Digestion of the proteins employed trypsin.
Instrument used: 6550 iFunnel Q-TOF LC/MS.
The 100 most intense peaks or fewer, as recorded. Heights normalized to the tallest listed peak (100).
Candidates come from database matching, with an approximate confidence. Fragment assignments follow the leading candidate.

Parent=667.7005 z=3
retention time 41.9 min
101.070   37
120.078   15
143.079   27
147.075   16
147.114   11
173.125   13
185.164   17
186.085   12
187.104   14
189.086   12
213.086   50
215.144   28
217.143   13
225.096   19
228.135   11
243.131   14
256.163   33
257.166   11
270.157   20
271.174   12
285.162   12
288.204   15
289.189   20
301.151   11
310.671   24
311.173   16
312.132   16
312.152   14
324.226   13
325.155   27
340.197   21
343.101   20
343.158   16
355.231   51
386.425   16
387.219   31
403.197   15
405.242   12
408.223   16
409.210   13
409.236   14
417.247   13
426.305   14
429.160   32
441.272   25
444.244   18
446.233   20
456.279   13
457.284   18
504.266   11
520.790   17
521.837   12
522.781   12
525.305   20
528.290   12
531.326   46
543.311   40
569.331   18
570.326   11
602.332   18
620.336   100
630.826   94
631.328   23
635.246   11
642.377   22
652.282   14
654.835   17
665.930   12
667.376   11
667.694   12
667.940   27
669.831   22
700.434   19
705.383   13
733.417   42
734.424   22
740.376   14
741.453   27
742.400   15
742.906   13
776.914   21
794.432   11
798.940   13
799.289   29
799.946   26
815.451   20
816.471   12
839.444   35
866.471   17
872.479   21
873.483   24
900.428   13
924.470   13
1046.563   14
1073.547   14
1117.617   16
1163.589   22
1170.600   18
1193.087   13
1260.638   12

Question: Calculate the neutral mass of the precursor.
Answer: The calculation (m/z − 1.00728) × 3 returns 2000.080 Da.

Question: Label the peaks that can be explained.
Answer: {"120.078": "imm(F)", "147.075": "a2", "147.114": "y1", "256.163": "int(VGV)", "257.166": "int(VGV) M+1", "271.174": "y3-H2O", "289.189": "y3", "310.671": "y6++", "311.173": "y6++ M+1", "312.152": "int(VPD)", "355.231": "int(VGVV)", "387.219": "b4", "403.197": "int(PSFA)", "429.160": "int(PDTD)", "444.244": "b5", "525.305": "b6-H2O", "543.311": "b6", "602.332": "y6-H2O", "620.336": "y6", "630.826": "y12++", "631.328": "y12++ M+1", "642.377": "b7", "667.694": "precursor+++", "733.417": "y7", "734.424": "y7 M+1", "741.453": "b8", "798.940": "y16-H2O++", "815.451": "y8-NH3", "1163.589": "y11", "1260.638": "y12"}

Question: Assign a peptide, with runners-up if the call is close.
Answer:
1. SSLVGVVVPDTDVLPSFAAK (prob. 99%)

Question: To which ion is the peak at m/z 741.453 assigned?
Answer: Peak m/z 741.453 -> b8: the first 8 residues (SSLVGVVV), charge 1+.

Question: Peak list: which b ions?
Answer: b4, b5, b6, b7 and b8.